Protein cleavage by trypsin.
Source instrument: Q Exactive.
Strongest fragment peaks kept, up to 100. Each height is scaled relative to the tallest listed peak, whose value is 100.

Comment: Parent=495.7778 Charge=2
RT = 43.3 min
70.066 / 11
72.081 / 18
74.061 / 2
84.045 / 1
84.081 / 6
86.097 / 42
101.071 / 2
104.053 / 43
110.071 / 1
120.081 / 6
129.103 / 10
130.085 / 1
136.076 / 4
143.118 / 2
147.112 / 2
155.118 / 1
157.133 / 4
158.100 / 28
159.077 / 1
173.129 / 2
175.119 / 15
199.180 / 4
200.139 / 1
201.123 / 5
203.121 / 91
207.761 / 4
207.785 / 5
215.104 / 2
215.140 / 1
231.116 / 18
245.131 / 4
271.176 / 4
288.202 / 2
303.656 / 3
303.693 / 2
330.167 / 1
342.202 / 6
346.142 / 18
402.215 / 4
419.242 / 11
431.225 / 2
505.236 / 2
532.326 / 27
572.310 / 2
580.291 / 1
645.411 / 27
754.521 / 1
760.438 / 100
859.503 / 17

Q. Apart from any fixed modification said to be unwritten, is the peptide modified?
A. No, there is none to report.

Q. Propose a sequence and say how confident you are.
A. MVDIIMIR - 0.99

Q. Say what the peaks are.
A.
imm(V) 72.081
imm(L/I) 86.097
imm(M) 104.053
y1 175.119
a2 203.121
internal VD 215.104
b2 231.116
internal IM 245.131
y2-17 271.176
y2 288.202
internal DII 342.202
b3 346.142
y3-17 402.215
y3 419.242
y4 532.326
b5 572.310
y5 645.411
y6 760.438
y7 859.503

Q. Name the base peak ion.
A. Peak at m/z 760.438, assigned y6: the last 6 residues (DIIMIR), charge 1+.

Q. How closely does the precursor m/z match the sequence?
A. We calculate m/z 495.7774, so the error is +0.9 ppm.

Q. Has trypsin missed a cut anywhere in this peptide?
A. Zero.

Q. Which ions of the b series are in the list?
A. b2, b3 and b5.